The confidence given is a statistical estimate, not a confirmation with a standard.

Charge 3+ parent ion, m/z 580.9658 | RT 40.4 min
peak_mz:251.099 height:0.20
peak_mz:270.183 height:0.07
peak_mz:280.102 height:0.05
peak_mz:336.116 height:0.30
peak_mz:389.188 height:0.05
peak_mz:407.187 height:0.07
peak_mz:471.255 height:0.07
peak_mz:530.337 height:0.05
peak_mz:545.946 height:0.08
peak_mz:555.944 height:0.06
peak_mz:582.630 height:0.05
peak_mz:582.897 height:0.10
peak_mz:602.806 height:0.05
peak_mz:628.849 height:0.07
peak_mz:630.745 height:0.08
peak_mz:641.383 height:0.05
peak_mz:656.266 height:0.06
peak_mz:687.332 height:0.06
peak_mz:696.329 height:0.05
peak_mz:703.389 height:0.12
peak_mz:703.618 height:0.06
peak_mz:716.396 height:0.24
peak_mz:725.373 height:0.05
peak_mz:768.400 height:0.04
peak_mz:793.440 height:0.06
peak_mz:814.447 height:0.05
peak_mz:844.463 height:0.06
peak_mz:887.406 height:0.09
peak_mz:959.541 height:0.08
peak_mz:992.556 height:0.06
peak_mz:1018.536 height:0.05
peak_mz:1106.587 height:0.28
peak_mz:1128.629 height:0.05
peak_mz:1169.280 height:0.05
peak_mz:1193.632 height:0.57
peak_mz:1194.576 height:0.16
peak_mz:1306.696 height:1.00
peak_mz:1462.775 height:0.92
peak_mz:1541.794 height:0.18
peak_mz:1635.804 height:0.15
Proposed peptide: DYGVISFDKGEEIIR
How sure: 0.99
Lower-ranked matches: -
Modified residues: none
Molecular formula: C78H121N19O26
Calculated mass: 1739.8730 Da
Backbone bonds with an ion: 7 of 14
Residues whose order the peaks leave open: D1-Y2, F7-K9, G10-E11, E12-R15
Interpreted peaks:
m/z 530.337: y4
m/z 716.396: y6
m/z 1106.587: y9
m/z 1193.632: y10
m/z 1306.696: y11
m/z 703.389: y12^2
m/z 1462.775: y13
m/z 336.116: b3
m/z 471.255: y8-H2O^2
m/z 251.099: a2
m/z 270.183: int(GVI)

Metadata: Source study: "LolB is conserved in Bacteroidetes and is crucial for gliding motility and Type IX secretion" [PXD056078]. Species: Flavobacterium johnsoniae. The peptides come from proteins digested with trypsin. These spectra were measured on timsTOF Pro.